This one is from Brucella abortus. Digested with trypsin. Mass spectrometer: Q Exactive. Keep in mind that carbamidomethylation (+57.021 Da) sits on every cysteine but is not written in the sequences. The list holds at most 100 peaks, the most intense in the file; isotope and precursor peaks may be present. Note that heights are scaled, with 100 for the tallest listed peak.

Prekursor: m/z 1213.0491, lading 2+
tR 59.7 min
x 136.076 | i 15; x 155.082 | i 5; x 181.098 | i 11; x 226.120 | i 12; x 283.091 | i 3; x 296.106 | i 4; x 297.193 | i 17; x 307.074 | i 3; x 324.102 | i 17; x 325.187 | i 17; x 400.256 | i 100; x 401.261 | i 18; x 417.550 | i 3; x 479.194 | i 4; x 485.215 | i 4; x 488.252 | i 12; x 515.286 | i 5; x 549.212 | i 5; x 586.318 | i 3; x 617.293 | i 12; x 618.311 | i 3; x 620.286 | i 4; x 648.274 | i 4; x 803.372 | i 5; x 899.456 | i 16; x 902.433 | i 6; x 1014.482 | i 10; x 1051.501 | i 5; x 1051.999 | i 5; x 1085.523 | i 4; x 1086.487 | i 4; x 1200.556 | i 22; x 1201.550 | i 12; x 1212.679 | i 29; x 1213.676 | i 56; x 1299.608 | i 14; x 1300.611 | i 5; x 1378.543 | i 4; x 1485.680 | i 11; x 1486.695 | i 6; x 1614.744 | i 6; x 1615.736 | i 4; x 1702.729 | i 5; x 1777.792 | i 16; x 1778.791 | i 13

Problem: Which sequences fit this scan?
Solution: YCPAGVYEWVDADGNAAADPGVK
Confidence: very strong, 99%
Alternatives: none found

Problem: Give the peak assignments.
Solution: 400.256 y4 | 1200.556 y13 | 401.261 y4 13C | 324.102 b2 | 325.187 PAGV internal | 1777.792 y17 | 899.456 y10 | 136.076 Y immonium | 1299.608 y14 | 1778.791 y17 13C | 617.293 PAGVYE internal | 488.252 PAGVY internal | 226.120 PAG internal | 1201.550 y13 13C | 1485.680 y15 | 1014.482 y11 | 1486.695 y15 13C | 1614.744 y16 | 1051.999 y21^2 13C | 549.212 b5 | 515.286 y5 | 1300.611 y14 13C | 155.082 PG internal | 1051.501 y21^2 | 1615.736 y16 13C | 1085.523 y12 | 479.194 YEW internal | 648.274 b6 | 296.106 a2 | 620.286 a6 | 586.318 y6

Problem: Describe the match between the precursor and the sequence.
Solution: Expected m/z 1213.0419; deviation +5.9 ppm.

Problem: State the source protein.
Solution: Electron transfer flavoprotein-ubiquinone oxidoreductase (BruAb1_0640, Q57EB9), residues 499 to 521.

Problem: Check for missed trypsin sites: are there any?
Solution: None were missed.

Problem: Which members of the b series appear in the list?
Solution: b2, b5 and b6.